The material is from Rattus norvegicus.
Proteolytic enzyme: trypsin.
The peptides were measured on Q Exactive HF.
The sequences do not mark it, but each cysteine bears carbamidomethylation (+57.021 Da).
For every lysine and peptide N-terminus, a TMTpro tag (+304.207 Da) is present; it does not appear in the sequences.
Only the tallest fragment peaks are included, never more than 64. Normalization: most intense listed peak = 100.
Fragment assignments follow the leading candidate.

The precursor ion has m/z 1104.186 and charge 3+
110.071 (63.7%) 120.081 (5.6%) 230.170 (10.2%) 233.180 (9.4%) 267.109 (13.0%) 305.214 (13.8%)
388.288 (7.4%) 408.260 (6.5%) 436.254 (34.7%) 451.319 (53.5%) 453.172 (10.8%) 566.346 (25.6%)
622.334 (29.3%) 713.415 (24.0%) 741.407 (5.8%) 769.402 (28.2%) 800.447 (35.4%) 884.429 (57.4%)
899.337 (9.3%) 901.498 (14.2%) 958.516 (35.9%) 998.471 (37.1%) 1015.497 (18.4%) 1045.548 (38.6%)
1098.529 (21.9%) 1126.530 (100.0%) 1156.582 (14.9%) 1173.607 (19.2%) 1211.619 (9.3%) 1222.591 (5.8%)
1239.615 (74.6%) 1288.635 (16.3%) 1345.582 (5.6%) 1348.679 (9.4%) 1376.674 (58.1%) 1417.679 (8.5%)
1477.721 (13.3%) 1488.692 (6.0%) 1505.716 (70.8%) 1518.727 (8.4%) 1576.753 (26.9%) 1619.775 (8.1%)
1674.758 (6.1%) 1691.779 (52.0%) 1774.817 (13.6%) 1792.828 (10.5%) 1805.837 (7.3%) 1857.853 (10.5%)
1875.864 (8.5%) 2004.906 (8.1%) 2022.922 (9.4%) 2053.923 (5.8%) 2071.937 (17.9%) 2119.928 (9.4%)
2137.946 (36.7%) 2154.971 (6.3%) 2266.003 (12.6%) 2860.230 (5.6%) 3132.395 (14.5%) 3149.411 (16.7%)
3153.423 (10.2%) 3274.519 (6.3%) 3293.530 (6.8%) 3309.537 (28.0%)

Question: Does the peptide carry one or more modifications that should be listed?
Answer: None.

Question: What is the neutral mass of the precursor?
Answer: The value is 3309.536 Da, the product of (m/z − 1.00728) and 3.

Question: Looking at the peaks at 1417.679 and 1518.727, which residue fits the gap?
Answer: Observed difference: 101.048. Matching residue: threonine (T). Residue mass: 101.048.

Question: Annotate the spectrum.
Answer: imm(H) (110.071); imm(F) (120.081); int(HE) (267.109); tag ion (305.214); a1 (408.260); b1 (436.254); y1 (451.319); int(HEAD) (453.172); y2 (566.346); b2 (622.334); y3 (713.415); a3 (741.407); b3 (769.402); y4 (800.447); b4 (884.429); y5 (901.498); y6 (958.516); b5 (998.471); y7 (1045.548); a6 (1098.529); b6 (1126.530); y8-17 (1156.582); y8 (1173.607); a7 (1211.619); b7-17 (1222.591); b7 (1239.615); y9 (1288.635); a8 (1348.679); b8 (1376.674); y10 (1417.679); a9 (1477.721); b9-17 (1488.692); b9 (1505.716); y11 (1518.727); b10 (1576.753); y12 (1619.775); b11-17 (1674.758); b11 (1691.779); b12-18 (1774.817); b12 (1792.828); y14 (1805.837); b13-18 (1875.864); b14-18 (2004.906); b14 (2022.922); y16-18 (2053.923); y16 (2071.937); b15-18 (2119.928); b15 (2137.946); b16 (2266.003); b22 (2860.230)

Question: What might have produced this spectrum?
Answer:
1. MWFDNQIHEADTTEDQSGTSFDK - almost certain

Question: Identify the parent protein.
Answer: Sodium/potassium-transporting ATPase subunit alpha-3 (Atp1a3, P06687), residues 381 to 403.

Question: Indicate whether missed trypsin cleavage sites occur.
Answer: No.